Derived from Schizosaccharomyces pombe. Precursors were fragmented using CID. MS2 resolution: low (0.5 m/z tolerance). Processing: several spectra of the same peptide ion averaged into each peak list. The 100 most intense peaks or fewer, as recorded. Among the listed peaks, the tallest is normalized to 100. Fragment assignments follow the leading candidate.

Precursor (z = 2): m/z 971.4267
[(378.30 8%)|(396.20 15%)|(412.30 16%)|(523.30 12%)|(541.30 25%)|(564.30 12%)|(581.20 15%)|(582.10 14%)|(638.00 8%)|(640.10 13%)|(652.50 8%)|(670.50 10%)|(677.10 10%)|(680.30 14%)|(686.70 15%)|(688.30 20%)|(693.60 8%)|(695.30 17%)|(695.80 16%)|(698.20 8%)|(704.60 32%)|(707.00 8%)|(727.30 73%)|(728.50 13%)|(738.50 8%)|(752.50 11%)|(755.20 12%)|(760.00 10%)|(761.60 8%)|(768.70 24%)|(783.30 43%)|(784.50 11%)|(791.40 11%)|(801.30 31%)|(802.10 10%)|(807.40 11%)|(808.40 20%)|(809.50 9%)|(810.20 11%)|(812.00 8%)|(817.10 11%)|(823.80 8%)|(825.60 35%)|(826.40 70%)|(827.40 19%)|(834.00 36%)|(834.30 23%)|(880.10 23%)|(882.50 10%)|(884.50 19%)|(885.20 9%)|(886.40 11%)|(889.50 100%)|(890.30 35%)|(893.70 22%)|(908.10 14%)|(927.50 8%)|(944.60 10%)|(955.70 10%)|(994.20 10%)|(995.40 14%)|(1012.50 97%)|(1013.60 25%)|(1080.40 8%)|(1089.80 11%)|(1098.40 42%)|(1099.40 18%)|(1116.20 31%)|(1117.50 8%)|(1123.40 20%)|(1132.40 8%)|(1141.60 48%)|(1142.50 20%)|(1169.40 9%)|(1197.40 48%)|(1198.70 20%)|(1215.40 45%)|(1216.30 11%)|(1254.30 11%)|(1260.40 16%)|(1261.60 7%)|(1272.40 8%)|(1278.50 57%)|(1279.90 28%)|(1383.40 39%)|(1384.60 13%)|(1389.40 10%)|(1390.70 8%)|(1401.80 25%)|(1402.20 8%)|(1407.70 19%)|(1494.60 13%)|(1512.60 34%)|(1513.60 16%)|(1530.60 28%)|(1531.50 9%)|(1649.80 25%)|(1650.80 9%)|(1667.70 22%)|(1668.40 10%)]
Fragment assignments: 412.30 is y(3) +HQK; 541.30 is y(4) +E; 670.50 is y(5) +E; 727.30 is y(6) +G; 826.40 is y(7) +V; 1012.50 is y(9) +GE; 1141.60 is y(10) +E; 1278.50 is y(11) +H; 1407.70 is y(12) +E; 704.60 is y(12)^2; 1649.80 is y(14) +LE; 825.60 is y(14)^2; 801.30 is b(6); 1116.20 is b(9) +EGE; 1215.40 is b(10) +V; 1272.40 is b(11) +G; 1530.60 is b(13) +EE; 1667.70 is b(14) +H; 523.30 is y(4)-H2O; 652.50 is y(5)-H2O; 808.40 is y(7)-H2O; 995.40 is y(9)-NH3; 783.30 is b(6)-H2O; 1098.40 is b(9)-H2O; 1197.40 is b(10)-H2O; 1512.60 is b(13)-H2O; 378.30 is a(3); 809.50 is y(7)-H2O M+1; 827.40 is y(7) M+1; 1013.60 is y(9) M+1; 1099.40 is b(9)-H2O M+1; 1142.50 is y(10) M+1; 1216.30 is b(10) M+1; 1513.60 is b(13)-H2O M+1; 1531.50 is b(13) M+1; 1650.80 is y(14) M+1
Leading candidate: EYLEEHEGEVGEEHQK - very strong, 99%
Intensity explained: 52%
Cleavages seen: 11 of 15
Protein's organism: Schizosaccharomyces pombe
Residues whose order the peaks leave open: E1-Y2, L3-E4, G8-E9, Q15-K16